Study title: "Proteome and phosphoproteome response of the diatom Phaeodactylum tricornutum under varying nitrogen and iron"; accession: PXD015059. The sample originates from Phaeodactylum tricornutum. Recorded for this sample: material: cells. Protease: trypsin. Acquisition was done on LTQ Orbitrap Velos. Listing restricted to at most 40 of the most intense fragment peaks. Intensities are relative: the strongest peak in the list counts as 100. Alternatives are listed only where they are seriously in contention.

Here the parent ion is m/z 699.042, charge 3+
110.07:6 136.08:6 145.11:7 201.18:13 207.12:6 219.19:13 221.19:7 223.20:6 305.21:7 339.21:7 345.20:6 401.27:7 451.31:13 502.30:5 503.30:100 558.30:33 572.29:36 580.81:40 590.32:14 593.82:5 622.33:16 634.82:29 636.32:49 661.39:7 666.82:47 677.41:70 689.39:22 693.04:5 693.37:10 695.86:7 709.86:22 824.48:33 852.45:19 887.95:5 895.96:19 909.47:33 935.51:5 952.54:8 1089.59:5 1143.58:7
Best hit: [iTRAQ8plex]-GNNVYGPHQFPEK[iTRAQ8plex] (99%)
Modified residues: an iTRAQ 8-plex tag on the N-terminus and an iTRAQ 8-plex tag on K13; Elemental formula: C81[13C]14H143N25[15N]2O26; Theoretical neutral mass: 2094.1108 Da; Protein match: NAD(P)-binding domain-containing protein (PHATRDRAFT_47152, B7G2N7); Protein positions: 260-272; Observed mass: 2094.104 Da; Order taken from the database: G1-N3, P11-E12
Ions assigned: 110.07 immonium H; 136.08 immonium Y; 305.21 whole tag; 339.21 y3++; 451.31 y1+; 572.29 b8++; 590.32 b3+; 593.82 y7++; 636.32 b9++; 661.39 a4+; 677.41 y3+; 689.39 b4+; 693.04 parent-H2O+++; 693.37 parent-NH3+++; 709.86 b10++; 824.48 y4+; 852.45 b5+; 909.47 b6+; 935.51 y5-NH3+; 952.54 y5+; 1089.59 y6+; 1143.58 b8+